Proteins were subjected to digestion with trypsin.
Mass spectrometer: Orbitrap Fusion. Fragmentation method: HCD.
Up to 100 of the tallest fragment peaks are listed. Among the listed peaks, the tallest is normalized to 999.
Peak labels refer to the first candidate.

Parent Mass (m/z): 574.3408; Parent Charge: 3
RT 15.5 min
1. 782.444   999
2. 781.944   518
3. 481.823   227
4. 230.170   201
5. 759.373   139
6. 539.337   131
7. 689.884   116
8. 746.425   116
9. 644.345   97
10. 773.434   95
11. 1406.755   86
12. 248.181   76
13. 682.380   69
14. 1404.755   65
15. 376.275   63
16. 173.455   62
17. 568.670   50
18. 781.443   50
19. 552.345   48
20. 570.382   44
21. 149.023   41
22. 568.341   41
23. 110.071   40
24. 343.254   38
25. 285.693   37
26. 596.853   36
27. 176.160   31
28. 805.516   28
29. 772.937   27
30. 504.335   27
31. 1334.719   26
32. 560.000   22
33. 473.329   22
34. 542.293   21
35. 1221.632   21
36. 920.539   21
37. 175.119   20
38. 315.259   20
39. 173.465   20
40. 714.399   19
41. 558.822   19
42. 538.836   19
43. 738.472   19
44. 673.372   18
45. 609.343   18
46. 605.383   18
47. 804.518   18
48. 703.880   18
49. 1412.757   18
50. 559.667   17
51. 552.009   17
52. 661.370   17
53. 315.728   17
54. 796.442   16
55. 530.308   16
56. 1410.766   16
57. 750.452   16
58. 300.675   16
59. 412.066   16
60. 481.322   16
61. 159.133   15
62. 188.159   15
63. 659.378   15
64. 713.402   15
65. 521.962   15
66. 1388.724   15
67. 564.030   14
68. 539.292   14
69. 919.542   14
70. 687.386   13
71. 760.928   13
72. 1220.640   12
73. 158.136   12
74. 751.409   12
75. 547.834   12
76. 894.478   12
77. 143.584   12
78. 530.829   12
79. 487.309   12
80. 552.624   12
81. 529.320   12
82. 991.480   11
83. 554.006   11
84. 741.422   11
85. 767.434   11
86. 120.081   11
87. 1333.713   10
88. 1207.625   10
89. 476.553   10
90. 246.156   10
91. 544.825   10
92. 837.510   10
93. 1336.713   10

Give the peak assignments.
230.170 = whole tag, 315.259 = a1, 343.254 = b1, 376.275 = y1, 481.823 = y4++, 487.309 = y2-NH3, 504.335 = y2, 529.320 = b3, 530.829 = y5-NH3++, 539.337 = y5++, 558.822 = b6++, 568.341 = precursor-H2O+++, 568.670 = precursor-NH3+++, 596.853 = y6++, 605.383 = y3, 609.343 = b7++, 644.345 = b4, 661.370 = y7++, 673.372 = b8++, 689.884 = y8++, 759.373 = b5

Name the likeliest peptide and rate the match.
[TMT6plex]-LGEDDK[TMT6plex]TQK[TMT6plex] (0.99)